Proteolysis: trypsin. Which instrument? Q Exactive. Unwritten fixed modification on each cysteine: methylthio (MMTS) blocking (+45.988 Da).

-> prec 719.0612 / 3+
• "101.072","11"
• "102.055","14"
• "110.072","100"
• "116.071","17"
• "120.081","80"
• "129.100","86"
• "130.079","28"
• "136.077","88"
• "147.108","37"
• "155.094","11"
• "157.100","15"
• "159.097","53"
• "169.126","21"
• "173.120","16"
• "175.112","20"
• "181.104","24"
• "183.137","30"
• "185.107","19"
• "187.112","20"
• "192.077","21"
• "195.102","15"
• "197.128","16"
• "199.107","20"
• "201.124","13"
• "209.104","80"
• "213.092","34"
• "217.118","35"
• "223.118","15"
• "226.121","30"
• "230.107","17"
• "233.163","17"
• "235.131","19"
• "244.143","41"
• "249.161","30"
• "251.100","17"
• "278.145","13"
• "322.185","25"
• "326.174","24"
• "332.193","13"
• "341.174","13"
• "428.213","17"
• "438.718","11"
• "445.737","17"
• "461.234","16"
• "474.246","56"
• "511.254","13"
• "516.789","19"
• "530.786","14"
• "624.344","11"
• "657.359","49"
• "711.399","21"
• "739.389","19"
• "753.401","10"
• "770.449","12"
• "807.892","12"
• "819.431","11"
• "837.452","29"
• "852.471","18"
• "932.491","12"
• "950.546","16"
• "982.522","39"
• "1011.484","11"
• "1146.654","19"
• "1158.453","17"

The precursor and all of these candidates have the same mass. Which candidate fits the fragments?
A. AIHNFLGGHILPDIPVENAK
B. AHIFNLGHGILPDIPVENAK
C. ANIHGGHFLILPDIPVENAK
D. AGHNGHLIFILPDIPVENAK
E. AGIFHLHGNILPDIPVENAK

B, i.e. AHIFNLGHGILPDIPVENAK. Count of matched b and y ions: 9 for A, 12 for B, 7 for C, 7 for D and 7 for E.

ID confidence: 0.99
Identified fragments:
332.193	y3+
461.234	y4+
657.359	y6+
770.449	y7+
982.522	y9+
209.104	b2+
322.185	b3+
235.131	b4++
753.401	b7+
445.737	b8++
474.246	b9++
530.786	b10++
201.124	y2-NH3+
624.344	y12-H2O++
511.254	int(PVENA)
102.055	imm E
110.072	imm H
120.081	imm F